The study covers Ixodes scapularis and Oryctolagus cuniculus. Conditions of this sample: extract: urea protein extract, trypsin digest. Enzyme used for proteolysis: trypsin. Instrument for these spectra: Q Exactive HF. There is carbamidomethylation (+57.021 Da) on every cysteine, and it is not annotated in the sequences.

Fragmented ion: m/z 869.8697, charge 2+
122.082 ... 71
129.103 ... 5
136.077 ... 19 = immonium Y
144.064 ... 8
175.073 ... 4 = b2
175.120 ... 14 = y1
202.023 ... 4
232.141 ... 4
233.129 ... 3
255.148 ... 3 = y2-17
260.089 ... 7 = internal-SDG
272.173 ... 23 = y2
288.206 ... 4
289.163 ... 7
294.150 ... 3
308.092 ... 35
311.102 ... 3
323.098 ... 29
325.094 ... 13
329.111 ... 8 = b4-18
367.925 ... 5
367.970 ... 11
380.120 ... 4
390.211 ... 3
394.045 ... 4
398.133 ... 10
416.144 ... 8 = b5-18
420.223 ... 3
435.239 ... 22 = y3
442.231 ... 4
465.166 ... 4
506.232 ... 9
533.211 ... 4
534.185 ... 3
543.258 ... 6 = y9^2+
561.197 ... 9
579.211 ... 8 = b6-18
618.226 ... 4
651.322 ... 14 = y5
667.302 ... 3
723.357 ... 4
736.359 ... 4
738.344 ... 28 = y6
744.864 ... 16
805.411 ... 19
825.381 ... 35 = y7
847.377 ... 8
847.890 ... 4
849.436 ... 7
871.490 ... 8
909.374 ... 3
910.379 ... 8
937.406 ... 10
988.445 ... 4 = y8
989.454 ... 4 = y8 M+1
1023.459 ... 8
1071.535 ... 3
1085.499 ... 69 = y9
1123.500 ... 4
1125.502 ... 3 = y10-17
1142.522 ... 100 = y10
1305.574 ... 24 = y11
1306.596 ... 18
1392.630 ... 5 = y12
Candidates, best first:
* SSDGSYGPYSSSEYPR [firm]
Modified residues: none
Precursor mass error: +7.5 ppm
Bonds covered: 12 of 15
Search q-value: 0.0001